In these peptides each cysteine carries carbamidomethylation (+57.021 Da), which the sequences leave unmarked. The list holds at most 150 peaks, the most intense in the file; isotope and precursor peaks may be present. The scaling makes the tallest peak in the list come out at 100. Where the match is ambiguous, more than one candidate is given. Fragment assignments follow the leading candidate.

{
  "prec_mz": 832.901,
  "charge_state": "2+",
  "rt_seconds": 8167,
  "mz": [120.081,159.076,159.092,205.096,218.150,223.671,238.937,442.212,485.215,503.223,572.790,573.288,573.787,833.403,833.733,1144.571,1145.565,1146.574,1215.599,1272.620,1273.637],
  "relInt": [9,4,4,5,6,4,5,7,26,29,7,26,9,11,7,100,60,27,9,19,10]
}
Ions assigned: y2+ 218.150 | y10+ 1144.571 | y10++ 572.790 | y11+ 1215.599 | y12+ 1272.620 | b2+ 159.076 | b6-H2O+ 503.223 | internal-FG 205.096 | internal-PCAL 442.212 | Imm-F 120.081 | y10+ isotope 1145.565 | y10+ 2nd isotope 1146.574
Matches: {"GTSFGAPCALENELAK": 0.90}
Modified residues: only the fixed ones | Formula: C71H113N19O25S | Backbone bonds with an ion: 5 of 15 | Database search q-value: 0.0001 | Protein: glutamate-1-semialdehyde 2,1-aminomutase (THAPS_258111, B5YMQ0) | Measured neutral mass: 1663.787 Da | Order not shown by the fragments: G1-T2, S3-F4, P7-L14, A15-K16

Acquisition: Sample details: organism: Thalassiosira pseudonana; strain: CCMP1335; material: whole cells; treatment: zinc added (no cobalt); time: log phase; medium: EDTA-buffered trace metal seawater medium. Enzyme: trypsin. Acquired on Q Exactive.